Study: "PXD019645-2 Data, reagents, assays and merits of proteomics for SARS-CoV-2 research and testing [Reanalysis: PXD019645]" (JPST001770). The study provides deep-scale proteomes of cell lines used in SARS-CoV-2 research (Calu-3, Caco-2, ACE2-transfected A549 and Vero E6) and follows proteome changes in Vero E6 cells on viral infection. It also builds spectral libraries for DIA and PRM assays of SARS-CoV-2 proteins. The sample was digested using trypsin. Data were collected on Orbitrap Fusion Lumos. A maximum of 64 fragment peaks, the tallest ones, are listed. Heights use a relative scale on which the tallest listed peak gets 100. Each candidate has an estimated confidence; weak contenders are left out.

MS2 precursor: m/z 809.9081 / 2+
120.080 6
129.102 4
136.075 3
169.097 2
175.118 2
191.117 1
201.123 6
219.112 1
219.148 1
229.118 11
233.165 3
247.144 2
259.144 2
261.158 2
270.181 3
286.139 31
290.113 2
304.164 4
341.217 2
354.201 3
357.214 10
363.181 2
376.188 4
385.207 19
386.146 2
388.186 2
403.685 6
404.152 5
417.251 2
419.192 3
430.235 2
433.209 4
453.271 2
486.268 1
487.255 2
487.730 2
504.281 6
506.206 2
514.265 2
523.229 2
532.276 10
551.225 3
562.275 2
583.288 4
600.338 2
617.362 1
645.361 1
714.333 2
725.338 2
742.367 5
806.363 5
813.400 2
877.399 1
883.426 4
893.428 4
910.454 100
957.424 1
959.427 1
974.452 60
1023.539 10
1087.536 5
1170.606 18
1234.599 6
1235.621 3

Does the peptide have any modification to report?
The answer is yes: oxidation on M10.

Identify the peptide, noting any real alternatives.
DLGVFIPAPM(+15.99)AQGMR
Conf.: high

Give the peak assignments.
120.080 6 Imm-F
129.102 4 none
136.075 3 none
169.097 2 int(PA)
175.118 2 y1
191.117 1 none
201.123 6 a2
219.112 1 none
219.148 1 int(VF-28)
229.118 11 b2
233.165 3 int(FI-28)
247.144 2 int(VF)
259.144 2 none
261.158 2 int(FI)
270.181 3 int(LGV)
286.139 31 b3
290.113 2 none
304.164 4 int(GVF)
341.217 2 none
354.201 3 none
357.214 10 a4
363.181 2 y3
376.188 4 none
385.207 19 b4
386.146 2 none
388.186 2 none
403.685 6 y7^2
404.152 5 none
417.251 2 int(LGVF)
419.192 3 none
430.235 2 none
433.209 4 none
453.271 2 none
486.268 1 none
487.255 2 none
487.730 2 y9^2
504.281 6 a5
506.206 2 none
514.265 2 b5-18
523.229 2 none
532.276 10 b5
551.225 3 none
562.275 2 y5
583.288 4 none
600.338 2 none
617.362 1 a6
645.361 1 b6
714.333 2 none
725.338 2 none
742.367 5 y7-64
806.363 5 y7
813.400 2 y8-64
877.399 1 y8
883.426 4 none
893.428 4 none
910.454 100 y9-64
957.424 1 y9-17
959.427 1 none
974.452 60 y9
1023.539 10 y10-64
1087.536 5 y10
1170.606 18 y11-64
1234.599 6 y11
1235.621 3 none

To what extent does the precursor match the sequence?
The error is +0.6 ppm, given a calculated m/z of 809.9076.